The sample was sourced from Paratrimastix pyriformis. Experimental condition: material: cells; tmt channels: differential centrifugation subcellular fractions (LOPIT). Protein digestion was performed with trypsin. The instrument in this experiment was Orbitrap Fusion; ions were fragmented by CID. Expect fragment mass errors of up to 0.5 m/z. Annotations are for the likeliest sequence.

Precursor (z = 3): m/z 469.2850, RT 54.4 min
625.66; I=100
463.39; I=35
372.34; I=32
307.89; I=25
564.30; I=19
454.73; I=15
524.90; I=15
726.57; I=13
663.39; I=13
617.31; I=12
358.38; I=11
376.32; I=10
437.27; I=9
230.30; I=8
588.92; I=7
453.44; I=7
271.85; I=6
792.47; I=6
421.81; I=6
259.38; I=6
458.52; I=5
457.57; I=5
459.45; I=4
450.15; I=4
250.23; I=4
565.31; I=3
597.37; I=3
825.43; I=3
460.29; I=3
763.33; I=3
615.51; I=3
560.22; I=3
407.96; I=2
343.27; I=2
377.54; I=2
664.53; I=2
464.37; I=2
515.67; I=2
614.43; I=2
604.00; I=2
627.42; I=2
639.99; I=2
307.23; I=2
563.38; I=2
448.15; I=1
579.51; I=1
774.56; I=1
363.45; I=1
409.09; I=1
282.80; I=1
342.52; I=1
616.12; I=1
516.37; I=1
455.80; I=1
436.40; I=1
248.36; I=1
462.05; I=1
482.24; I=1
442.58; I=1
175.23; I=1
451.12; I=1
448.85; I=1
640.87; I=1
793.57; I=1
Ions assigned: 376.32 y1; 564.30 y3; 663.39 y4; 792.47 y5; 454.73 y6(2+); 343.27 b1; 250.23 b2(2+); 307.89 b3(2+); 372.34 b4(2+); 421.81 b5(2+); 597.37 b3-NH3; 825.43 b5-NH3; 565.31 y3 13C; 664.53 y4 13C; 793.57 y5 13C
Shortlist:
1) [TMT6plex]-LRDEVTSK[TMT6plex] | confident, 99%
Formula: C55[13C]8H110N14[15N]2O19; Theoretical neutral mass: 1404.8342 Da; Mass error: -0.7 ppm; Share of listed intensity explained: 33%; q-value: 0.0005; Source protein: DNA-directed RNA polymerase II subunit RPB7 (PAPYR_3274, A0ABQ8UN72); Protein positions: 30-37; Protein's organism: Paratrimastix pyriformis; Measured neutral mass: 1404.833 Da; Residues whose order the peaks leave open: T6-S7